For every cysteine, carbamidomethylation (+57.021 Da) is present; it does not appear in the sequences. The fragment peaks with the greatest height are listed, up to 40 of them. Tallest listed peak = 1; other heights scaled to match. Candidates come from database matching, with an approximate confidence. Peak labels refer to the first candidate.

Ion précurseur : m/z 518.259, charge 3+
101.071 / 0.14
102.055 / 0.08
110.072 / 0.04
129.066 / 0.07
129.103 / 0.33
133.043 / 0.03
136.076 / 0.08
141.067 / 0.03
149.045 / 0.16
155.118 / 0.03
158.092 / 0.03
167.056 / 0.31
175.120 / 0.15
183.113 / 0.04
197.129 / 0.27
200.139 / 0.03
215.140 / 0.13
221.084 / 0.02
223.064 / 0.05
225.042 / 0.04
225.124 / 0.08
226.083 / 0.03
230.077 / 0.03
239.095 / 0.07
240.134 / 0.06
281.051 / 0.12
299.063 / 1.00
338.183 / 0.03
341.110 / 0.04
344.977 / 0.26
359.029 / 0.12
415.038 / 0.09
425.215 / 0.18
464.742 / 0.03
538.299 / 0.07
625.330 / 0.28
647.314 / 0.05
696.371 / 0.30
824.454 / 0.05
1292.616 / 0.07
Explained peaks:
imm Q	101.071
a1	102.055
imm Y	136.076
y1-NH3	158.092
y1	175.120
a2	215.140
b2-H2O	225.124
y2	338.183
y3	425.215
y4	538.299
y5	625.330
y11-NH3++	647.314
y6	696.371
y11-H2O	1292.616
Suggested sequence: ELQNDEKASISYR
How sure: confident
Lower-ranked matches: n/a
PTMs: none
Calculated mass: 1551.7529 Da
Matched intensity: 33%
Cleavages seen: 6 of 12
Protein match: Metalloprotease TldD/E C-terminal domain-containing protein (FUT82_12650, A0A0B7GWA9)
Protein positions: 19-31
Observed mass: 1551.755 Da

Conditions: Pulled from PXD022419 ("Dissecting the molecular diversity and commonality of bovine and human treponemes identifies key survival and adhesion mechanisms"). Sample details: material: cell pellet. The proteins underwent trypsin digestion. The data come from Q Exactive.